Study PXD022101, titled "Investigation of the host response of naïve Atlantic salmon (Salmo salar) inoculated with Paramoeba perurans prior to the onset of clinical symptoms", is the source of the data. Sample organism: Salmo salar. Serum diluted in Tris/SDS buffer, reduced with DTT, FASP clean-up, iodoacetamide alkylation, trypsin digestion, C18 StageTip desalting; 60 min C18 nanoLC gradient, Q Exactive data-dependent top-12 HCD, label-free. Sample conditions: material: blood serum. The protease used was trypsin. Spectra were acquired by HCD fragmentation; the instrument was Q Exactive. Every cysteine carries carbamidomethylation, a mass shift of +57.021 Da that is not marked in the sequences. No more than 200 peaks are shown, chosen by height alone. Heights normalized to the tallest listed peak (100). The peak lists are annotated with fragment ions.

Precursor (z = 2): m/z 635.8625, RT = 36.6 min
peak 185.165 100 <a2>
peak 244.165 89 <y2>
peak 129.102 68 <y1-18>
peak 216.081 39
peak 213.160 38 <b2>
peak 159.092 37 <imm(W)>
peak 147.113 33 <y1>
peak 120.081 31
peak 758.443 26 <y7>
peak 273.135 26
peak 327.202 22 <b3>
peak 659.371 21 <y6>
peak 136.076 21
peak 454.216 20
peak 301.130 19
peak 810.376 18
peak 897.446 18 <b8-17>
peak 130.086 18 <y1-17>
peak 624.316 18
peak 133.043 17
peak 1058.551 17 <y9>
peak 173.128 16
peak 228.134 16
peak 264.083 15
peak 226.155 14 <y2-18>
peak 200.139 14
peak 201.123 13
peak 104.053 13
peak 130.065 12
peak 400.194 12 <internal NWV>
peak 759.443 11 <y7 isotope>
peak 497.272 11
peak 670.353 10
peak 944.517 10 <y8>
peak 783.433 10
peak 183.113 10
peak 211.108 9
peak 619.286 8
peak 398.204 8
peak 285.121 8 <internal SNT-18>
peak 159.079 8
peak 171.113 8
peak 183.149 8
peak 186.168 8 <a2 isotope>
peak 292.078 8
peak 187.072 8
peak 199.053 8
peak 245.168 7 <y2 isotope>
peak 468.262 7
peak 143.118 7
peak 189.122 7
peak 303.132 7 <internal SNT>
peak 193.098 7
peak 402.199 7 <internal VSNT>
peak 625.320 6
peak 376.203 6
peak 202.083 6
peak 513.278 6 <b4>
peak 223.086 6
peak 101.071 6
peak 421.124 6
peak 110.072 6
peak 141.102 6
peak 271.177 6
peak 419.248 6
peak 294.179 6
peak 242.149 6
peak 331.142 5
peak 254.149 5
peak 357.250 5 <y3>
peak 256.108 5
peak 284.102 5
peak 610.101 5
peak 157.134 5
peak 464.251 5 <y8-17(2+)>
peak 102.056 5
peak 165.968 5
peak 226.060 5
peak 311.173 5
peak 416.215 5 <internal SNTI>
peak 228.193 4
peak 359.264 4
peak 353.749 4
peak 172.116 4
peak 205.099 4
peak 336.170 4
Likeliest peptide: VLNWVSNTIPK
Assignment confidence: very strong
PTMs: none
Monoisotopic mass: 1269.7081 Da
Matched intensity: 50%
Backbone bonds with an ion: 7 of 10
Observed mass: 1269.710 Da
Order not fixed by the main ion series: V1-L2, S6-T8
Looks chimeric with: KAAINDGINLSGEGLCFK, charge 3, m/z 636.33; its peaks: b2 200.14, b3 271.18, y2 294.18, y5 624.32, b7 670.35, b8 783.43, y7 810.38